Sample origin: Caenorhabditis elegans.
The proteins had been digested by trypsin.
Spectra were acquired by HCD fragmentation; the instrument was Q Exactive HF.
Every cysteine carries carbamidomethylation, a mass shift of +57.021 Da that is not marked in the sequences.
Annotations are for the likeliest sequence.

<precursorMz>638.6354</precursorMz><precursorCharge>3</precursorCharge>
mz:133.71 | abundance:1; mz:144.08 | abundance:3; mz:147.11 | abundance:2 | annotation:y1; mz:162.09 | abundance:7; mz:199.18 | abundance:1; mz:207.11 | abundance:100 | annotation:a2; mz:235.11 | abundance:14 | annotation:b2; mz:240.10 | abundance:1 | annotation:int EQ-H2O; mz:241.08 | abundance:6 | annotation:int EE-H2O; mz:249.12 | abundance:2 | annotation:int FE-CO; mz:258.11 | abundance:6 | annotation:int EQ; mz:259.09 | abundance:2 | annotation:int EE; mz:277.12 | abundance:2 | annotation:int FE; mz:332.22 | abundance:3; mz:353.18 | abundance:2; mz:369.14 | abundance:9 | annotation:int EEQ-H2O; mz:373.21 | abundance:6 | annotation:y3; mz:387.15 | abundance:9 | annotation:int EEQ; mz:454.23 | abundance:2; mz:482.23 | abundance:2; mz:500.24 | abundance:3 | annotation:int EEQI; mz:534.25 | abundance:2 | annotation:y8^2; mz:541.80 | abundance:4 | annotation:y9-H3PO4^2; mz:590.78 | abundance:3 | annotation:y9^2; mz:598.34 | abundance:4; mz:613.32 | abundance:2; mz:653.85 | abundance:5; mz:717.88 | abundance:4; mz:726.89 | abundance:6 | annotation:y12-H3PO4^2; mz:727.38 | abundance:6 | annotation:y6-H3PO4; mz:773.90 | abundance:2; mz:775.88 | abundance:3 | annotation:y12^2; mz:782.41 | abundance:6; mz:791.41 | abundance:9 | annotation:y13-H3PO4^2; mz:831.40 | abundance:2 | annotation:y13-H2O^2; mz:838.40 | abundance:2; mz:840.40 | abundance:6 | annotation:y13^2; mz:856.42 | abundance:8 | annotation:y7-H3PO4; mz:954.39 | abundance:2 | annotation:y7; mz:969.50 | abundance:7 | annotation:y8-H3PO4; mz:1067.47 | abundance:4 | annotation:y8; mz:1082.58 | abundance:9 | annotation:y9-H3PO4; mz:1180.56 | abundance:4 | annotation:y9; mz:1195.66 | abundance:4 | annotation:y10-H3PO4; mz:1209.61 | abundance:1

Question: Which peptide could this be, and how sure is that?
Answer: SFEEQILLEERS[+79.9663]PEK, 99%

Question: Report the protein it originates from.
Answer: MTOR-associated protein MEAK7 (eak-7, Q21342), residues 350 to 364.

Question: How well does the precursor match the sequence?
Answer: The theoretical value, m/z 638.6346, yields a relative error of +1.3 ppm.

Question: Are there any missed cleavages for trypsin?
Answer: 1, on the C-terminal side of R11.

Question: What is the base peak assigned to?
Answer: Peak m/z 207.11 -> a2: the first 2 residues (SF), charge 1+, minus CO.